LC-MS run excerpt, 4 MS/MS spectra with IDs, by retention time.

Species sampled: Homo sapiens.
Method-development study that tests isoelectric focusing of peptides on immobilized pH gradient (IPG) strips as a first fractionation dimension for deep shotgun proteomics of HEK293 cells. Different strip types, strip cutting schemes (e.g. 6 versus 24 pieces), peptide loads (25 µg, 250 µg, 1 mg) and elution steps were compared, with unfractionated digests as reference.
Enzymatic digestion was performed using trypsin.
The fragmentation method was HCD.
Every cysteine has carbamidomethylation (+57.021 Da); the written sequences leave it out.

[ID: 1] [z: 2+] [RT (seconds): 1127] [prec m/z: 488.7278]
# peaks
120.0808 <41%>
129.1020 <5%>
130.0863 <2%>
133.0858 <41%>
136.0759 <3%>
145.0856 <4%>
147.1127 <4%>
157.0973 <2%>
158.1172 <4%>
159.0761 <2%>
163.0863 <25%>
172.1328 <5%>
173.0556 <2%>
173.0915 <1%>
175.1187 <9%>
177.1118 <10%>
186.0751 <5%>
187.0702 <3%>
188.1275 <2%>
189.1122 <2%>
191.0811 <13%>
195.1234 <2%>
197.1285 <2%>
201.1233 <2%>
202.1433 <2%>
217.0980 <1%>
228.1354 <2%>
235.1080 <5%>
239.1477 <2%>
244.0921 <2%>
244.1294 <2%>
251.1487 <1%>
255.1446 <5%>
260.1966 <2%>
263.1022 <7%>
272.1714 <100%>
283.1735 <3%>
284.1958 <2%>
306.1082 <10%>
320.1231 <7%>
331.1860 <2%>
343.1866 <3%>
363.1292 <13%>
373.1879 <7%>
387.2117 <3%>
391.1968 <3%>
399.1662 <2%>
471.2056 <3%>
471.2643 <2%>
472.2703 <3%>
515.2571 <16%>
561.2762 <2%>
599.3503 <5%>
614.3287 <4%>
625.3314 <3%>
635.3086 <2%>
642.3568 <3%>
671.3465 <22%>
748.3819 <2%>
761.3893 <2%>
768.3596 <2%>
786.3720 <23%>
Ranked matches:
* [Carbamyl]-FDGVQDPR [99%]
Calculated mass: 975.4410 Da | Precursor error: +0.0 ppm | Intensity explained: 63% | From protein: Membrane-associated progesterone receptor component 1 (PGRMC1, O00264) | Precursor neutral mass: 975.441 Da | Residues whose order the peaks leave open: Q5-D6
Fragment ions:
272.1714  y2+
120.0808  immonium F
163.0863  a1+
786.3720  y7+
671.3465  y6+
515.2571  y4+
191.0811  b1+
363.1292  b3+
306.1082  b2+
175.1187  y1+
129.1020  GV-CO internal
255.1446  y2-NH3+
614.3287  y5+
244.0921  QD internal
157.0973  GV internal
768.3596  y7-H2O+
173.0556  DG internal
228.1354  VQ internal

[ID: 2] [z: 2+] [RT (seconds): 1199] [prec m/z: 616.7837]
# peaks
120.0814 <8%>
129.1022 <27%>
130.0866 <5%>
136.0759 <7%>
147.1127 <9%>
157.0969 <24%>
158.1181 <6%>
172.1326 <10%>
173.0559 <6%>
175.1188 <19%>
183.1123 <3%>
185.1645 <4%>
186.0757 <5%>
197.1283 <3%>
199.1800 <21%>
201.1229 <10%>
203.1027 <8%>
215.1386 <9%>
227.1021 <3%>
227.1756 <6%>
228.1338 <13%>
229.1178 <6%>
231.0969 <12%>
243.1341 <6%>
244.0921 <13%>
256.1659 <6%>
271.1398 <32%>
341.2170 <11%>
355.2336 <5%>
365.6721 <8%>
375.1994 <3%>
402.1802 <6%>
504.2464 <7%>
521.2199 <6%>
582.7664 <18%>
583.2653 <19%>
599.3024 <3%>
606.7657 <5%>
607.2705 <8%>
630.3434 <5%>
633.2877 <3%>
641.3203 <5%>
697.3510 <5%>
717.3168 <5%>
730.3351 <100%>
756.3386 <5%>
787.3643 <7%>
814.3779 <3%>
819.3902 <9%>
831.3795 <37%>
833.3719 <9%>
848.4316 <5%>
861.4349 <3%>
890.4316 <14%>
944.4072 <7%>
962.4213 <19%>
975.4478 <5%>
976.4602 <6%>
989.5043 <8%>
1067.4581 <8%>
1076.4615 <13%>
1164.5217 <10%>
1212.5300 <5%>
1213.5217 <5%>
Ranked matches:
* [Carbamyl]-LNMTPEEAER [99%]
Calculated mass: 1231.5503 Da | Precursor error: +2.1 ppm | Intensity explained: 45% | From protein: Eukaryotic translation initiation factor 3 subunit E (EIF3E, P60228) | Precursor neutral mass: 1231.553 Da | Residues whose order the peaks leave open: A8-E9
Fragment ions:
730.3351  y6+
831.3795  y7+
271.1398  b2+
129.1022  a1+
157.0969  b1+
175.1188  y1+
962.4213  y8+
1076.4615  y9+
365.6721  y6++
504.2464  y4+
944.4072  y8-H2O+
402.1802  b3+
227.1021  PE internal
633.2877  y5+
375.1994  y3+

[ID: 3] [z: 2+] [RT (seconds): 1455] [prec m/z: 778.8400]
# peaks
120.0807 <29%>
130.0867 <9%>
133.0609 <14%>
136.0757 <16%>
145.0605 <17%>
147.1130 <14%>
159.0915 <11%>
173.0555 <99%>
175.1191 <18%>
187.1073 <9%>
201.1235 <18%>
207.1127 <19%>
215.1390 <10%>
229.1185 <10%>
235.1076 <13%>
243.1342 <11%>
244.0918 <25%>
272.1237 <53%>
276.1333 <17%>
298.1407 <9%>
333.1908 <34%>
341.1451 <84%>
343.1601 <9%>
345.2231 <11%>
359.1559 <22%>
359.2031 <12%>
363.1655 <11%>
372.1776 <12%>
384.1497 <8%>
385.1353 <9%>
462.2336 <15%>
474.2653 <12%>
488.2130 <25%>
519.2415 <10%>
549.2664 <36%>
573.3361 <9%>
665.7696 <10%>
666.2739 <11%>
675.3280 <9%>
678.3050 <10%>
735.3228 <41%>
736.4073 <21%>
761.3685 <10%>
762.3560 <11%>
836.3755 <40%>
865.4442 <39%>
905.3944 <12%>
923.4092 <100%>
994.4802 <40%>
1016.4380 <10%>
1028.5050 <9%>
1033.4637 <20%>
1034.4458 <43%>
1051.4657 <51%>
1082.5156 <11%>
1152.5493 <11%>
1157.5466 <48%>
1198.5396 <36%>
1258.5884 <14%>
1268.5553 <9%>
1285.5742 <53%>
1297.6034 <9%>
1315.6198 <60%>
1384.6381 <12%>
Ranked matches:
* [Carbamyl]-EVSFQSTGESEWK [90%]
Calculated mass: 1555.6791 Da | Precursor error: -8.7 ppm | Intensity explained: 63% | From protein: Complement component 1 Q subcomponent-binding protein, mitochondrial (C1QBP, Q07021) | Precursor neutral mass: 1555.665 Da | Residues whose order the peaks leave open: none
Fragment ions:
923.4092  y8+
173.0555  b1+
341.1451  b3-H2O+
272.1237  b2+
1285.5742  y11+
1051.4657  y9+
1034.4458  y9-NH3+
735.3228  y6+
836.3755  y7+
549.2664  y4+
1198.5396  y10+
333.1908  y2+
120.0807  immonium F
488.2130  b4-H2O+
359.1559  b3+
1033.4637  y9-H2O+
207.1127  SF-CO internal
145.0605  a1+
276.1333  FQ internal
462.2336  y3+
147.1130  y1+
235.1076  SF internal
1384.6381  y12+
905.3944  y8-H2O+
363.1655  SFQ internal
159.0915  immonium W
678.3050  y5+
187.1073  VS internal
1268.5553  y11-NH3+
130.0867  y1-NH3+

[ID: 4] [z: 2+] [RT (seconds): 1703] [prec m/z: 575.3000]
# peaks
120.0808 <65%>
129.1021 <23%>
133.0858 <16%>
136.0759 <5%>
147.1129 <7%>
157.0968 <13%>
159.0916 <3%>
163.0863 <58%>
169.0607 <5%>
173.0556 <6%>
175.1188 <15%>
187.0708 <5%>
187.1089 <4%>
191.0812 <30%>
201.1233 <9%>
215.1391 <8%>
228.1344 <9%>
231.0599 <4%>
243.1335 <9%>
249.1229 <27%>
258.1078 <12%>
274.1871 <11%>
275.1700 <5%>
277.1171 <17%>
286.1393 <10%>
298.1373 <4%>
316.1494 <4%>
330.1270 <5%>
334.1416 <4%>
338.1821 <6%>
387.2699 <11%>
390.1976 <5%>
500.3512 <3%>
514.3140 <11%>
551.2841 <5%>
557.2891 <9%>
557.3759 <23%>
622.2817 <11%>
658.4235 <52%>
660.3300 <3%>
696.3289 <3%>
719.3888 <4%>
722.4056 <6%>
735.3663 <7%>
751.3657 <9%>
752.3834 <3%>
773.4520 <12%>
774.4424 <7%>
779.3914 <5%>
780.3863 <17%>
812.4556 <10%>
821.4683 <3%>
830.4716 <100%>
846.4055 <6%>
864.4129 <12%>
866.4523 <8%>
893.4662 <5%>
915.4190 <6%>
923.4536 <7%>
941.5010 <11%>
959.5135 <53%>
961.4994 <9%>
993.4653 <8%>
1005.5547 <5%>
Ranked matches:
* [Carbamyl]-FEGDTGLIVR [99%]
Calculated mass: 1148.5826 Da | Precursor error: +2.5 ppm | Intensity explained: 55% | From protein: Transcription elongation factor SPT5 (SUPT5H, O00267) | Precursor neutral mass: 1148.585 Da | Residues whose order the peaks leave open: none
Fragment ions:
830.4716  y8+
120.0808  immonium F
163.0863  a1+
959.5135  y9+
658.4235  y6+
191.0812  b1+
557.3759  y5+
175.1188  y1+
773.4520  y7+
387.2699  y3+
274.1871  y2+
941.5010  y9-H2O+
812.4556  y8-H2O+
173.0556  GD internal
187.0708  EG internal
169.0607  EG-H2O internal
500.3512  y4+